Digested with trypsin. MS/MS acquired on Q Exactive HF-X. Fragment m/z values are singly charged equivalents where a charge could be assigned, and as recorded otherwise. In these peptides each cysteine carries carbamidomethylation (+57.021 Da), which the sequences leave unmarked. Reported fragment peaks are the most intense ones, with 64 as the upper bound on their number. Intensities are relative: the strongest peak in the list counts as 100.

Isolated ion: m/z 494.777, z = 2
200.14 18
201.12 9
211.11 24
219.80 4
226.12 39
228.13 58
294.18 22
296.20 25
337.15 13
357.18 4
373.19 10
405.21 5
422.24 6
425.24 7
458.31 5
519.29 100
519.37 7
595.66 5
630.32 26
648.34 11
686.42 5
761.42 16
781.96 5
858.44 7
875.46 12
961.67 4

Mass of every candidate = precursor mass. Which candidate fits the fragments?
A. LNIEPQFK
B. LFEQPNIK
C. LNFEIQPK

LNIEPQFK (A). b and y ions with a match: 7 for A, 1 for B and 3 for C.

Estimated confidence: very strong
Fragment assignments: y4 = 519.29, b2 = 228.13, int(PQ) = 226.12, y5-H2O = 630.32, b2-NH3 = 211.11, y2 = 294.18, a2 = 200.14, y6 = 761.42, y7 = 875.46, y5 = 648.34, int(PQF) = 373.19, y7-NH3 = 858.44, y3 = 422.24, y3-NH3 = 405.21, int(NIE) = 357.18